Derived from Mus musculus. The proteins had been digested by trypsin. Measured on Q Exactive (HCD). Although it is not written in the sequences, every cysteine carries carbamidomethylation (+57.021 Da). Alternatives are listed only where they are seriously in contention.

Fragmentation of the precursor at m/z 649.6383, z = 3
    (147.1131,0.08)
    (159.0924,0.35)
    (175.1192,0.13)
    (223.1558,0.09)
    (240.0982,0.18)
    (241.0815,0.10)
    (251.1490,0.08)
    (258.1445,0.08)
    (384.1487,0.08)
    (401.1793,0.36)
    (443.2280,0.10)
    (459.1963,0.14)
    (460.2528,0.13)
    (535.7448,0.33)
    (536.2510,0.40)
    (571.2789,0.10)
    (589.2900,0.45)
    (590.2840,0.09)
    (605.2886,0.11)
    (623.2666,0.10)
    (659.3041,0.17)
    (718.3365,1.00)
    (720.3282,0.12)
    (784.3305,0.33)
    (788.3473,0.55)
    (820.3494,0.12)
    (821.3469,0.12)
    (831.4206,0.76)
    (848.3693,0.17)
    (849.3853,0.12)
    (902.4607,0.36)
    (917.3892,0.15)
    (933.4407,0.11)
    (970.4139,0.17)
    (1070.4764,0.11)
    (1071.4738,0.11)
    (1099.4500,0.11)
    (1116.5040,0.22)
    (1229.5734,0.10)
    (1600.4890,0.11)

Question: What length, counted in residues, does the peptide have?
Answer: It contains 17 residues.

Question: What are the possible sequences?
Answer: KEENSAEEQALEEQNAK [99%]

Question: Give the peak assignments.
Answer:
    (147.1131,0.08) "y1+"
    (159.0924,0.35) "?"
    (175.1192,0.13) "?"
    (223.1558,0.09) "?"
    (240.0982,0.18) "?"
    (241.0815,0.10) "?"
    (251.1490,0.08) "?"
    (258.1445,0.08) "b2+"
    (384.1487,0.08) "?"
    (401.1793,0.36) "?"
    (443.2280,0.10) "y4-NH3+"
    (459.1963,0.14) "b8++"
    (460.2528,0.13) "y4+"
    (535.7448,0.33) "?"
    (536.2510,0.40) "?"
    (571.2789,0.10) "y5-H2O+"
    (589.2900,0.45) "y5+"
    (590.2840,0.09) "?"
    (605.2886,0.11) "?"
    (623.2666,0.10) "?"
    (659.3041,0.17) "b6+"
    (718.3365,1.00) "y6+"
    (720.3282,0.12) "?"
    (784.3305,0.33) "?"
    (788.3473,0.55) "b7+"
    (820.3494,0.12) "?"
    (821.3469,0.12) "?"
    (831.4206,0.76) "y7+"
    (848.3693,0.17) "?"
    (849.3853,0.12) "?"
    (902.4607,0.36) "y8+"
    (917.3892,0.15) "b8+"
    (933.4407,0.11) "?"
    (970.4139,0.17) "?"
    (1070.4764,0.11) "?"
    (1071.4738,0.11) "?"
    (1099.4500,0.11) "b10-NH3+"
    (1116.5040,0.22) "?"
    (1229.5734,0.10) "b11+"
    (1600.4890,0.11) "?"

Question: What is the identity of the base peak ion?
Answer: Assignment for m/z 718.3365: y6+, i.e. the last 6 residues (EEQNAK), charge 1+.

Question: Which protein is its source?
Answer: Something about silencing protein 10 (Utp3, Q9JI13), residues 382 to 398.

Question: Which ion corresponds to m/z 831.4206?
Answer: Assignment for m/z 831.4206: y7+, i.e. the last 7 residues (LEEQNAK), charge 1+.